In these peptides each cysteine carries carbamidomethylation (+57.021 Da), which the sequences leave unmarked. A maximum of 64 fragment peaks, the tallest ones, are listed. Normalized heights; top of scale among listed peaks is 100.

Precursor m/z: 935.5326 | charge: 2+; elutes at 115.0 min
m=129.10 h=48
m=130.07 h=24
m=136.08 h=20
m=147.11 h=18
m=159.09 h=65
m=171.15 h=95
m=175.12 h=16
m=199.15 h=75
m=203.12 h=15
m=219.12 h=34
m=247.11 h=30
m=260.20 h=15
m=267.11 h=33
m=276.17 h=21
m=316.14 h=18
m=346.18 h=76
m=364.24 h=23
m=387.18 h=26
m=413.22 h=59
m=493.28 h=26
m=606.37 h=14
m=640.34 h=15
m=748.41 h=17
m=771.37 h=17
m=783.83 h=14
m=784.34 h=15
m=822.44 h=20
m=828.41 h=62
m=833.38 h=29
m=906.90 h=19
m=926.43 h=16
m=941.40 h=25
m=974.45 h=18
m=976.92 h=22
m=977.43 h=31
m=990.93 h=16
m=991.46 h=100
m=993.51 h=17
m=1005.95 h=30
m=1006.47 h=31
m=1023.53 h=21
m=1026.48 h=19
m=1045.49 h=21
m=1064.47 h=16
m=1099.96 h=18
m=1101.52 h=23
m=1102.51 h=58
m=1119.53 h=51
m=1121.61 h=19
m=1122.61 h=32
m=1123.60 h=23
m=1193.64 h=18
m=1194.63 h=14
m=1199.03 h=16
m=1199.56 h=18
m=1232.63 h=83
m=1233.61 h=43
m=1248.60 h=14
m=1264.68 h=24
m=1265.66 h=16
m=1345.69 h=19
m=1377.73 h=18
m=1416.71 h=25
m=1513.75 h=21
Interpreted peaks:
147.11	y1
1023.53	y9
1122.61	y10
1193.64	y11
1264.68	y12
822.44	y15++
364.24	b3
493.28	b4
748.41	b14++
129.10	y1-H2O
136.08	Y immonium
Best candidate: LIHELAAVYTEAIADIK
Certainty: 0.90
PTMs: none | Precursor mass error: +13.8 ppm | Share of listed intensity explained: 14% | Backbone bonds with an ion: 9 of 16 | Organism: Homo sapiens

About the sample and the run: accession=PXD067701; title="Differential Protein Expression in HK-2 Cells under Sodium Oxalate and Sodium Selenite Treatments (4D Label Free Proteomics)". Taxonomy: Homo sapiens. Sample details: strain: HK-2; material: cells; treatment: sodium oxalate. The protein sample was treated with trypsin for digestion. Measured on Q Exactive (HCD).